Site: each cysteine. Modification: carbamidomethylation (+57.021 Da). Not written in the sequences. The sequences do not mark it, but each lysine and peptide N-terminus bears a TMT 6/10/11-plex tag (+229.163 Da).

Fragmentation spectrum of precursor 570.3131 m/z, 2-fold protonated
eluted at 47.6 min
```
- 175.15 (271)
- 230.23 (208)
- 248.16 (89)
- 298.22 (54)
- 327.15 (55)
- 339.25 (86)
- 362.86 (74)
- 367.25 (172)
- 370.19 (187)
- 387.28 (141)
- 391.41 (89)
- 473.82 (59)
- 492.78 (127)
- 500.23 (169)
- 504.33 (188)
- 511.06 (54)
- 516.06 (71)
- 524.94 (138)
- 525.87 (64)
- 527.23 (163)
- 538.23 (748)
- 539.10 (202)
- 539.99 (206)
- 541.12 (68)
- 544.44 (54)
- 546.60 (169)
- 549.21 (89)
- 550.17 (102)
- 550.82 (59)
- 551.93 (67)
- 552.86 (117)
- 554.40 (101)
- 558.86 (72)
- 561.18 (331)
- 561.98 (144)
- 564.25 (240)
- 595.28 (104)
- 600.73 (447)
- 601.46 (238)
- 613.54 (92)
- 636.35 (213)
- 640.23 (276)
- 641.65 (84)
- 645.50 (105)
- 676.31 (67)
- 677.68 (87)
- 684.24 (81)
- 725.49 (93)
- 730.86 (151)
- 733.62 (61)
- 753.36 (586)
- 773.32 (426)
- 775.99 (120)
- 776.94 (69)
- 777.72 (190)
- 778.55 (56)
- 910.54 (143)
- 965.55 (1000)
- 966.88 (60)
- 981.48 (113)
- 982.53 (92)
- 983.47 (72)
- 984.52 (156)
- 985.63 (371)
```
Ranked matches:
* HCILPDR: 98%
Monoisotopic mass: 1138.6120 Da; Share of listed intensity explained: 35%; Backbone bonds with an ion: 5 of 6; Source protein: Interferon-related developmental regulator N-terminal domain-containing protein (PAPYR_4006, A0ABQ8UL64); Position in protein: 83-89; Observed mass: 1138.612 Da; Order not shown by the fragments: P5-D6
Fragment matches: 175.15 -> y1 | 500.23 -> y4 | 773.32 -> y6 | 367.25 -> b1 | 527.23 -> b2 | 640.23 -> b3 | 753.36 -> b4 | 965.55 -> b6 | 595.28 -> y5-H2O | 298.22 -> y5-H2O++ | 339.25 -> a1 | 387.28 -> y3 or y6++ | 561.18 -> parent-H2O++

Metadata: Species sampled: Paratrimastix pyriformis. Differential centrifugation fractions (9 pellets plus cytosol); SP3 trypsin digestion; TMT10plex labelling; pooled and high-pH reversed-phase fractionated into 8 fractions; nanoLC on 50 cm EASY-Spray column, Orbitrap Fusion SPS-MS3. Conditions of this sample: material: cells; tmt channels: differential centrifugation subcellular fractions (LOPIT). Peptides were produced with trypsin as the protease. Instrument = Orbitrap Fusion; fragmentation = CID. Fragments were measured at unit resolution, so match them within 0.5 m/z.